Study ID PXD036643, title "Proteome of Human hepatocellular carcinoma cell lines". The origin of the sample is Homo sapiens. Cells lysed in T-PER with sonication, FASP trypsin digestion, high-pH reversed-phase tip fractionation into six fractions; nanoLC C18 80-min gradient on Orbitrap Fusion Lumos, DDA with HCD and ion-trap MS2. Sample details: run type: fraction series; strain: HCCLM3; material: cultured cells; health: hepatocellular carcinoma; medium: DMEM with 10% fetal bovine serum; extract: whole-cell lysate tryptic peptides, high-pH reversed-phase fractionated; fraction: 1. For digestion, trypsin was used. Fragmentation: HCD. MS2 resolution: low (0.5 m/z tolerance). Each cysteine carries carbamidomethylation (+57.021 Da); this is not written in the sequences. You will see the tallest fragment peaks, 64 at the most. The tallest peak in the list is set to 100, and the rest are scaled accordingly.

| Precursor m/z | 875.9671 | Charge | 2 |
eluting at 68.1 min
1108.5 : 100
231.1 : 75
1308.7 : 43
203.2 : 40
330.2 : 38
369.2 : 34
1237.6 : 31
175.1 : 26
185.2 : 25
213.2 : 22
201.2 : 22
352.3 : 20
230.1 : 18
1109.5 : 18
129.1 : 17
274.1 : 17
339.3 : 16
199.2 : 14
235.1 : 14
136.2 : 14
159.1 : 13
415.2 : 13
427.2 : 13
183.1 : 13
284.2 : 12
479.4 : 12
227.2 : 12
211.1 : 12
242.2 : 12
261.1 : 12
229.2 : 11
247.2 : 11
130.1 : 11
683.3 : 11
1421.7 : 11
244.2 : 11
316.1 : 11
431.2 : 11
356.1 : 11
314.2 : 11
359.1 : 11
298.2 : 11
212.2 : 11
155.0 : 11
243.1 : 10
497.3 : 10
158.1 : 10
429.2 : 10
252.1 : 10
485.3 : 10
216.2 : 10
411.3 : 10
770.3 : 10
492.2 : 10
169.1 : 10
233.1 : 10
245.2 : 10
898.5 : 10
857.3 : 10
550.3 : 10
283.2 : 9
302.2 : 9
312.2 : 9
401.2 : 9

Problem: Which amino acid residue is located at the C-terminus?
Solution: R, that is, arginine.

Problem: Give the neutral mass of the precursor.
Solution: The neutral mass is 1749.920 Da, from (m/z − 1.00728) × 2.

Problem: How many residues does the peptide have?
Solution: It contains 15 residues.

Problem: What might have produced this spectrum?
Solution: {"MVVIAEPLQSWQPPR": "very strong"}

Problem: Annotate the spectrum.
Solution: y1-NH3+ at 158.1, W immonium at 159.1, y1+ at 175.1, a2+ at 203.2, b2-H2O+ at 213.2, b2+ at 231.1, a3+ at 302.2, b3-H2O+ at 312.2, b3+ at 330.2, y3+ at 369.2, a4+ at 415.2, y4+ at 497.3, y5+ at 683.3, y6+ at 770.3, y7+ at 898.5, y9+ at 1108.5, y9+ isotope at 1109.5, y10+ at 1237.6, y11+ at 1308.7, y12+ at 1421.7

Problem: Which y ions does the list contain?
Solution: y1, y3, y4, y5, y6, y7, y9, y10, y11 and y12.

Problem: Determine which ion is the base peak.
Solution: At m/z 1108.5: y9+, corresponding to the last 9 residues (PLQSWQPPR), charge 1+.